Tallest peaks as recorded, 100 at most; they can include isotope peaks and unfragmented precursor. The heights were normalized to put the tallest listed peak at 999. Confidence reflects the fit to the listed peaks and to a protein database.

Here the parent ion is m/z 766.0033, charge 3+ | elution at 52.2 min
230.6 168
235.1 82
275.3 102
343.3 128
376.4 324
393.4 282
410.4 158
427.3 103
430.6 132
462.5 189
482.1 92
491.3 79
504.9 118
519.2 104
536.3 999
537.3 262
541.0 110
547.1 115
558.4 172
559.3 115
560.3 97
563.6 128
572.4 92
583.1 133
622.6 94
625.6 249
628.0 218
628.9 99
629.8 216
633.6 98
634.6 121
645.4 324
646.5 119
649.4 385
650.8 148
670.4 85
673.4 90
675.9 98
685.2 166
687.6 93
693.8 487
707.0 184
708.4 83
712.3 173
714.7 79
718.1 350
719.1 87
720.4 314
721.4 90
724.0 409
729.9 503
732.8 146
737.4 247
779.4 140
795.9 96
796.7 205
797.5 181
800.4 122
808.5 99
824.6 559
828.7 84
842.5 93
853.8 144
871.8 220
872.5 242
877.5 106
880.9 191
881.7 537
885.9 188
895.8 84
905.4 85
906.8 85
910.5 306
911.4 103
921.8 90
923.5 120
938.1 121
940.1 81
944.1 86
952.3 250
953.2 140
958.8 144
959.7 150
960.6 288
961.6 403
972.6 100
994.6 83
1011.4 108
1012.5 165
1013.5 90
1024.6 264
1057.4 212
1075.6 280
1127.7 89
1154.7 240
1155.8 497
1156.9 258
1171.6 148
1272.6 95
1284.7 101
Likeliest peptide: HPSAPSC[Carbamidomethyl]WTTC[Carbamidomethyl]TNFLC[Carbamidomethyl]TQK
Est. probability: 99%
Chemical formula: C97H146N28O31S3; Monoisotopic mass: 2294.9871 Da; Share of listed intensity explained: 30%; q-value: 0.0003; Source protein: Proteolipid protein 2 (A0A8D1NYW4); Protein's organism: Sus scrofa; Measured neutral mass: 2294.988 Da; Order not fixed by the main ion series: H1-P2, S3-A4, P5-C7, C11-T12, N13-F14
Annotation: b2 at 235.1, y2 at 275.3, y3 at 376.4, b4 at 393.4, b8++ at 462.5, y4 at 536.3, y4 isotope at 537.3, b10++ at 563.6, y5 at 649.4, y11++ at 687.6, b12++ at 693.8, b7 at 737.4, b14++ at 824.6, y7 at 910.5, y7 isotope at 911.4, b8 at 923.5, y8-NH3 at 994.6, b9 at 1024.6, b18++ at 1075.6, y9 at 1171.6, y10 at 1272.6

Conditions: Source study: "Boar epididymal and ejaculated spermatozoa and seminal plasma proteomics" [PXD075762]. Sample species: Sus scrofa domesticus. The sample: strain: Pietrain; material: epididymal spermatozoa; health: mature fertile; fraction: gel band 18; extract: SDS extraction, SDS-PAGE in-gel tryptic digest. Proteolytic enzyme: trypsin. Instrument: LTQ Orbitrap Velos; fragmentation: CID. MS2 resolution: low (0.5 m/z tolerance).